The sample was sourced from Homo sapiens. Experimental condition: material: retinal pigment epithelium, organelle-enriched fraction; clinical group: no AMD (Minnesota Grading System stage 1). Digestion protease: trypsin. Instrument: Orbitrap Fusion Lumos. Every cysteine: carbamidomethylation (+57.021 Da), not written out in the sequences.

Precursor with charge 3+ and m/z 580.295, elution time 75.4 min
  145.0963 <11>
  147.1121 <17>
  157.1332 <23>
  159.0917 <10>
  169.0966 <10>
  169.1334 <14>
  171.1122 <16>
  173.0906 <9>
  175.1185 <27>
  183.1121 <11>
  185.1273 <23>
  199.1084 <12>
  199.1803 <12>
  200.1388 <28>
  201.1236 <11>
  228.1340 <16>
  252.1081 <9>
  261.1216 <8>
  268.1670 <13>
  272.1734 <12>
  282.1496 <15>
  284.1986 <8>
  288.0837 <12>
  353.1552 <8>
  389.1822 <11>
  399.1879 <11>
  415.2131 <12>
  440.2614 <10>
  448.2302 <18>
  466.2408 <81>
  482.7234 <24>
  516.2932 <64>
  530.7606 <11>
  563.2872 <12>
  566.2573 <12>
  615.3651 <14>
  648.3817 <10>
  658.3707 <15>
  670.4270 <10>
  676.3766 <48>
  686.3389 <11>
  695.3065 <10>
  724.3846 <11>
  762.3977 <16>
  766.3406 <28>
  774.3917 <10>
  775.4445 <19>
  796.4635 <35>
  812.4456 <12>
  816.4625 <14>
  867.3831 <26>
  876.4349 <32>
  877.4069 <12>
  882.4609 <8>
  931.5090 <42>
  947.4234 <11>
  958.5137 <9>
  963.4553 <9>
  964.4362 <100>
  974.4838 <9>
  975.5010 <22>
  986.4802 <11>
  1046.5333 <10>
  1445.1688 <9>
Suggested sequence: HGGTIPIVPTAEFQ(deam)DR (prob. 95%)
Modifications: deamidation on Q14
Theoretical neutral mass: 1737.8686 Da
Intensity explained: 40%
Bonds covered: 11 of 15
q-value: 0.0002
Organism: Homo sapiens
Interpreted peaks: {"175.12": "y1", "252.11": "b3", "282.15": "b6^2", "353.16": "b4", "399.19": "internal-PTAE", "448.23": "b5-H2O", "466.24": "b5", "482.72": "y8^2", "563.29": "b6", "566.26": "y4", "648.38": "a7", "658.37": "b7-H2O", "676.38": "b7", "695.31": "y5", "766.34": "y6", "775.44": "b8", "867.38": "y7", "964.44": "y8"}